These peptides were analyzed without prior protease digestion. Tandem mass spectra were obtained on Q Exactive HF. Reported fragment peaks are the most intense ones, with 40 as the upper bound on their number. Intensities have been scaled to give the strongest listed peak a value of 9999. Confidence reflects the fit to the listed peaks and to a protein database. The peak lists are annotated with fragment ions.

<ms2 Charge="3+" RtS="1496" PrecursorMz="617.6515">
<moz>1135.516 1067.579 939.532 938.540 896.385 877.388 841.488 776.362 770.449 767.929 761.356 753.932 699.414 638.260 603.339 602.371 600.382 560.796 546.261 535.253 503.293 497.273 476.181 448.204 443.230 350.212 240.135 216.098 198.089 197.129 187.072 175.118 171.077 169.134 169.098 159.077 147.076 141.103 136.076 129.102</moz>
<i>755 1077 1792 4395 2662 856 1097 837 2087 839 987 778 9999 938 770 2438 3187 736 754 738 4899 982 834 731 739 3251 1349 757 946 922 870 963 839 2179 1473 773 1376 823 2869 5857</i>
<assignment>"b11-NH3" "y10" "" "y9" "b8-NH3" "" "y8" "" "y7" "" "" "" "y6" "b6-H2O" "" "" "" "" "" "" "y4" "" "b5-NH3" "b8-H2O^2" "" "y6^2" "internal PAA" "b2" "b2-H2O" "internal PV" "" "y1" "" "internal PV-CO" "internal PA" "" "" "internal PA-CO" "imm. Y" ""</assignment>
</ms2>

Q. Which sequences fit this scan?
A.
  QSYGGYKEPAAPVSIQR (high)

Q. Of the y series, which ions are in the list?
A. y1, y4, y6, y7, y8, y9 and y10.

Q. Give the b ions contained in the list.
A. b2.